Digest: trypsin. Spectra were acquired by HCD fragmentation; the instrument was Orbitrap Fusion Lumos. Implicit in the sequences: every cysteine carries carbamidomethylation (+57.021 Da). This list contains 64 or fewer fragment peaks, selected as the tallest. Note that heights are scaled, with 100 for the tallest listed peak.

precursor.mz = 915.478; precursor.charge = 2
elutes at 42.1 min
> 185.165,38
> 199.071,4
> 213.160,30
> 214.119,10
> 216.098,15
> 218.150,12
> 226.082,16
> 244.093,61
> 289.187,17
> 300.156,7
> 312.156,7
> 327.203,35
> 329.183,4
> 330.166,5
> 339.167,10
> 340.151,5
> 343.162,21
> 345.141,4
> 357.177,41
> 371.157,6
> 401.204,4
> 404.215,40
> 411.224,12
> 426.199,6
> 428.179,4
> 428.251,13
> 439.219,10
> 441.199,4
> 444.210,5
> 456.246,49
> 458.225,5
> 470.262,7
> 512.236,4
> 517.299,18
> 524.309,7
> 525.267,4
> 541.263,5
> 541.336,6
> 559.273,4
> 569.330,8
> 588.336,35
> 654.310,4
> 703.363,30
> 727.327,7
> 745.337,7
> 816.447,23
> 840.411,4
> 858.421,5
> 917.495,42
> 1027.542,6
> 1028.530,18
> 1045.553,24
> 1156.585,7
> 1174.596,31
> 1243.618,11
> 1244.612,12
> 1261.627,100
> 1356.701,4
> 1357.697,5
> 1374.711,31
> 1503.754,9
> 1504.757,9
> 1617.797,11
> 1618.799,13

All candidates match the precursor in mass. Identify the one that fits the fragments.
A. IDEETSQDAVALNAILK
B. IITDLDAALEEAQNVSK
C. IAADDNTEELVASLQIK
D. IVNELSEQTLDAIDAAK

Answer: D
b and y ions matched in the spectrum: 0 for A, 0 for B, 0 for C and 18 for D.

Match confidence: very strong
Ion assignments: 185.165 = a2, 213.160 = b2, 214.119 = int(VN), 216.098 = int(NE-CO), 218.150 = y2, 226.082 = int(NE-H2O), 244.093 = int(NE), 289.187 = y3, 300.156 = int(LDA), 312.156 = int(ELS-H2O), 327.203 = b3, 330.166 = int(ELS), 339.167 = int(NEL-H2O), 343.162 = int(VNE), 345.141 = int(SEQ), 357.177 = int(NEL), 401.204 = int(TLDA), 404.215 = y4, 428.251 = a4, 439.219 = b4-NH3, 444.210 = int(NELS), 456.246 = b4, 458.225 = int(LSEQ), 517.299 = y5, 541.336 = a5, 569.330 = b5, 588.336 = y6, 703.363 = y7, 816.447 = y8, 917.495 = y9, 1027.542 = y10-H2O, 1028.530 = y10-NH3, 1045.553 = y10, 1156.585 = y11-H2O, 1174.596 = y11, 1243.618 = y12-H2O, 1244.612 = y12-NH3, 1261.627 = y12, 1356.701 = y13-H2O, 1357.697 = y13-NH3, 1374.711 = y13, 1503.754 = y14, 1504.757 = y14 13C, 1617.797 = y15, 1618.799 = y15 13C